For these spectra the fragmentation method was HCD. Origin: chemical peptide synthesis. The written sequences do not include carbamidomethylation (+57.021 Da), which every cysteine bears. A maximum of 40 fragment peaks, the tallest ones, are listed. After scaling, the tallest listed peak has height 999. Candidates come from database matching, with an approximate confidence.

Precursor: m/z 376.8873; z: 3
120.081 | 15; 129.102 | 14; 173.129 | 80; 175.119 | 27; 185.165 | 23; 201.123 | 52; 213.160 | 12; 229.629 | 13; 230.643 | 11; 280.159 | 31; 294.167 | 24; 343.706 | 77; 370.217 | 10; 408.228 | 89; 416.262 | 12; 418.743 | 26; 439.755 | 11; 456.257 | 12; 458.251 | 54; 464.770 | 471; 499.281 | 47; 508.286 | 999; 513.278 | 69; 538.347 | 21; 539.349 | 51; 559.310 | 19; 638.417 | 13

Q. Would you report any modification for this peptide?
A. No, none to report.

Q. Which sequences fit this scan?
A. LSLENRGIAR
Match probability: 99%

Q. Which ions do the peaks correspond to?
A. y1+ at 175.119; y4+ at 416.262; y6++ at 343.706; y7++ at 408.228; y8++ at 464.770; y9++ at 508.286; b2+ at 201.123; y8-NH3++ at 456.257; y9-H2O++ at 499.281; a2+ at 173.129; internal LENR at 513.278